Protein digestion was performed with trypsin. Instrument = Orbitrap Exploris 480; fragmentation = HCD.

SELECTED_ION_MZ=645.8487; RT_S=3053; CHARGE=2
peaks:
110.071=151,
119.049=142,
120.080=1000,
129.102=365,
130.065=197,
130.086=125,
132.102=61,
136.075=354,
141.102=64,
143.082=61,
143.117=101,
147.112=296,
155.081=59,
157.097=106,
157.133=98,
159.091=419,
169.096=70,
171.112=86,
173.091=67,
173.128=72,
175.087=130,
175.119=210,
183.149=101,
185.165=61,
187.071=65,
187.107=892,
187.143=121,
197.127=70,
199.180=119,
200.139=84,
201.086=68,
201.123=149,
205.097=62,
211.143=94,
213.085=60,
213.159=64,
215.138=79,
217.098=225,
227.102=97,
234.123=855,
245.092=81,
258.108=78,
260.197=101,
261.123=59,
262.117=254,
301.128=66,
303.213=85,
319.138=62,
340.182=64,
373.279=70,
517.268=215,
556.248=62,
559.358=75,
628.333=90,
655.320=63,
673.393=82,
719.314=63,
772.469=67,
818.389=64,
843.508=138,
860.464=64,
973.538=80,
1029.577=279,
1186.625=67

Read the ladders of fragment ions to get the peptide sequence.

The neutral mass calculated from the precursor m/z 645.8487 and charge 2+ is 1289.683 Da.

y fragments, read from the C-terminus, starting with one water and one proton (19.018):
y1 147.112: +128.094 = K
y2 260.197: +113.085 = L/I
y3 373.279: +113.082 = L/I
y4 559.358: +186.079 = W
y5 673.393: +114.035 = N
y6 772.469: +99.076 = V
y7 843.508: +71.039 = A
y? 1029.577: +186.069 = a mass that would fit W, or A + D, or E + G
The whole peptide (MH+) lies 261.11 above the last y ion, matching a mass that would fit F + N

Stepping through the b ions from the N-terminus, beginning from a proton (1.007):
b2 262.117: +261.110 = a mass that would fit F + N
b3 319.138: +57.021 = G

Between the cleavages of b 319.138 and y 843.508, by the precursor mass: 129.05 = E

These singly charged ions give only part of the sequence: <261.110>GEAVNWLLK. Leu and Ile weigh the same, so both are written L.

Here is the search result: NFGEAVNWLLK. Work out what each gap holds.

261.110 = NF (calculated 261.111)
Total: 1289.677 Da calculated, 1289.683 Da from the precursor.

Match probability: 99%
Fragment matches:
| m/z | ion |
|---|---|
| 120.08 | immonium F |
| 129.10 | y1-H2O+ |
| 130.09 | y1-NH3+ |
| 143.12 | AV-CO internal |
| 147.11 | y1+ |
| 159.09 | immonium W |
| 171.11 | AV internal |
| 173.09 | EA-CO internal |
| 187.07 | GE internal |
| 201.09 | EA internal |
| 205.10 | FG internal |
| 234.12 | a2+ |
| 245.09 | b2-NH3+ |
| 258.11 | GEA internal |
| 260.20 | y2+ |
| 262.12 | b2+ |
| 301.13 | b3-H2O+ |
| 319.14 | b3+ |
| 373.28 | y3+ |
| 559.36 | y4+ |
| 673.39 | y5+ |
| 772.47 | y6+ |
| 843.51 | y7+ |
| 1029.58 | y9+ |